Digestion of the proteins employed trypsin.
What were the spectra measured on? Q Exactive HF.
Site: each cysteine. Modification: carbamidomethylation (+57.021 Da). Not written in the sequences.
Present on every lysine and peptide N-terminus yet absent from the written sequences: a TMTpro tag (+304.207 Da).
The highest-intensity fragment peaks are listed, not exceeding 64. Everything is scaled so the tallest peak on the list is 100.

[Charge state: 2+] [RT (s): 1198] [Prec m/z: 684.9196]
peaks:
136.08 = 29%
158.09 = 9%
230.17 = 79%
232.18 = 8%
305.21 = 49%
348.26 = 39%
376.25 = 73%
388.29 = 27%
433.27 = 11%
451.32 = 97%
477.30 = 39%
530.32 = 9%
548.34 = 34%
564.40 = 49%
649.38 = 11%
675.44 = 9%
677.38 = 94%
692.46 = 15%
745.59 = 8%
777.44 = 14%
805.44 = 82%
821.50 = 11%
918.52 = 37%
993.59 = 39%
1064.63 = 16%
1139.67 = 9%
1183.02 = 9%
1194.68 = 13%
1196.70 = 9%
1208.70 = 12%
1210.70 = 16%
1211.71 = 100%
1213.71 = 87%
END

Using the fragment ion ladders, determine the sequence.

The precursor ion (m/z 684.9196, charge 2+) has a neutral mass of 1367.825 Da.

Starting from water plus a proton (19.018), the y series reads from the C-terminus:
y1 451.32: +432.30 = K(+304.21)
y2 564.40: +113.08 = L/I
y3 692.46: +128.06 = Q
y4 821.50: +129.04 = E
y6 993.59: +172.09 = a gap that could be A + T
MH+ - last y ion: 375.24 = A with the terminal +304.21

b ions in order from the N-terminus, measured from a proton (1.007):
b1 376.25: +375.24 = A with the terminal +304.21
b2 477.30: +101.05 = T
b3 548.34: +71.04 = A
b4 677.38: +129.04 = E
b5 805.44: +128.06 = Q
b6 918.52: +113.08 = L/I
The gap from the last b ion to the whole peptide (MH+, less water) is 432.30, which corresponds to K(+304.21)

The match is the peptide ATAEQLK. Its calculated mass is 1367.827 Da. The masses do not tell L from I, so that choice is not read from the ladders.

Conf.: 99%
Identified fragments: {"305.21": "whole tag", "348.26": "a(1)+", "376.25": "b(1)+", "451.32": "y(1)+", "477.30": "b(2)+", "530.32": "b(3)-H2O+", "548.34": "b(3)+", "564.40": "y(2)+", "649.38": "a(4)+", "675.44": "y(3)-NH3+", "677.38": "b(4)+", "692.46": "y(3)+", "777.44": "a(5)+", "805.44": "b(5)+", "821.50": "y(4)+", "918.52": "b(6)+", "993.59": "y(6)+"}